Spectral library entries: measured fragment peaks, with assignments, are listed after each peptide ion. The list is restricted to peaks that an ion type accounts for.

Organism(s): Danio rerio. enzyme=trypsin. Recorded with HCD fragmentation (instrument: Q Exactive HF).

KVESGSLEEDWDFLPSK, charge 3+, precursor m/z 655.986
147.113	13	y1
159.092	36	W immonium
185.092	7	internal-PS
234.145	12	y2
243.135	4	internal-LE
274.117	4	internal-DW-CO
302.114	6	internal-DW
313.188	8	y3-H2O
331.198	100	y3
357.214	10	b3
417.137	8	internal-DWD
438.217	14	y7-NH3++
444.282	14	y4
570.286	9	b6-H2O
588.298	19	b6
591.351	20	y5
683.373	6	b7-H2O
701.383	26	b7
706.380	38	y6
830.420	23	b8
892.450	15	y7
959.457	7	b9
1007.487	11	y8
1074.497	25	b10
1136.521	9	y9
1375.596	7	b12
Match confidence: 0.99